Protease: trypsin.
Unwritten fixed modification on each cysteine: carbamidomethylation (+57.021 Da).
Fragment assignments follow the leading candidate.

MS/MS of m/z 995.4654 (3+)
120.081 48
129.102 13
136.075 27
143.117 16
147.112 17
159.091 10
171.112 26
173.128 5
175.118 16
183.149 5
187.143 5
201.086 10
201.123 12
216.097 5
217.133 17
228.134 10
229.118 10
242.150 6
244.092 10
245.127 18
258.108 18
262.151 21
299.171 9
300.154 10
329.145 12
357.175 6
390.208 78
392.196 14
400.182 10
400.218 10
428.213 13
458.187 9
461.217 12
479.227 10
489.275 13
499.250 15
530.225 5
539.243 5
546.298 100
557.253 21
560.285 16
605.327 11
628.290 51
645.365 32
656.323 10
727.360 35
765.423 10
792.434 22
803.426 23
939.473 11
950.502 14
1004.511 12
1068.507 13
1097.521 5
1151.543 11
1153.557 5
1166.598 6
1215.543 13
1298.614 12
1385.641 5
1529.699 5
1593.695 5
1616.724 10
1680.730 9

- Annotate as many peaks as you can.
  175.118 y1 +R; 262.151 y2 +S; 390.208 y4 +GA; 489.275 y5 +V; 546.298 y6 +G; 645.365 y7 +V; 792.434 y8 +F; 939.473 y9 +M(ox); 1068.507 y10 +E; 1215.543 y11 +M(ox); 1593.695 y15; 1680.730 y16 +S; 171.112 b2 +AV; 242.150 b3 +A; 299.171 b4 +G; 428.213 b5 +E; 499.250 b6 +A; 628.290 b7 +E; 727.360 b8 +V; 1004.511 y10-CH4SO; 1151.543 y11-CH4SO; 1298.614 y12-CH4SO; 1385.641 y13-CH4SO; 1529.699 y15-CH4SO; 1616.724 y16-CH4SO; 143.117 a2; 400.218 a5; 201.086 internal-EA; 201.123 internal-EV-CO; 216.097 internal-GAS; 217.133 internal-PF-CO; 228.134 internal-VAG; 229.118 internal-EV; 245.127 internal-PF; 258.108 internal-AGE; 300.154 internal-AEV; 329.145 internal-AGEA; 357.175 internal-VAGE; 392.196 internal-PFF; 479.227 internal-PFFS; 120.081 imm F

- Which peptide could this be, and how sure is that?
  1. AVAGEAEVPFFSVSGSSFM(ox)EM(ox)FVGVGASR | almost certain

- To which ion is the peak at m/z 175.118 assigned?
  The peak at m/z 175.118 is assigned to y1, which represents the last residue (R), charge 1+.

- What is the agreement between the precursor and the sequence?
  The error is +0.4 ppm, given a calculated m/z of 995.4650.